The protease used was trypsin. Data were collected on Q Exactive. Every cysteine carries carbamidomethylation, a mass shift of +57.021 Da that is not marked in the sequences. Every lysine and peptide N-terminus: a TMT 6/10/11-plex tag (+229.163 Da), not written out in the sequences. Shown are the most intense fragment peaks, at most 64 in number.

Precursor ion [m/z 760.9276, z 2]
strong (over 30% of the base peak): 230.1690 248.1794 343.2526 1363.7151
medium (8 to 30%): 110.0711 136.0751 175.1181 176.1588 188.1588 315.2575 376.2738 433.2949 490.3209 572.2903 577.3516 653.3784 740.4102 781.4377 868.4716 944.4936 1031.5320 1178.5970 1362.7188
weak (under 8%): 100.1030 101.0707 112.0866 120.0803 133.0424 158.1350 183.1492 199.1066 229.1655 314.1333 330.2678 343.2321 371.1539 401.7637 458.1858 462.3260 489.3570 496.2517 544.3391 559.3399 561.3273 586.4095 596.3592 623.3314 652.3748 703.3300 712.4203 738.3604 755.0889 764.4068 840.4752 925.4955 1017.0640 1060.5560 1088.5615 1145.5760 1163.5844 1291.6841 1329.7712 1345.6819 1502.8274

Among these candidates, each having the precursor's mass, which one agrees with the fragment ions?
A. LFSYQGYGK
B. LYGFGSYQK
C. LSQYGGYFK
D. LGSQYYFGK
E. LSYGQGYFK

Chosen: A (LFSYQGYGK).

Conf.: confident
Annotation: immonium Q at 101.0707; immonium F at 120.0803; immonium Y at 136.0751; whole tag at 230.1690; a1+ at 315.2575; b1+ at 343.2526; y1+ at 376.2738; y2+ at 433.2949; a2+ at 462.3260; b2+ at 490.3209; b3-H2O+ at 559.3399; b3+ at 577.3516; y3+ at 596.3592; y4+ at 653.3784; a4+ at 712.4203; b4+ at 740.4102; y5-NH3+ at 764.4068; y5+ at 781.4377; a5+ at 840.4752; b5+ at 868.4716; b6+ at 925.4955; y6+ at 944.4936; y7+ at 1031.5320; a7+ at 1060.5560; b7+ at 1088.5615; b8+ at 1145.5760; y8+ at 1178.5970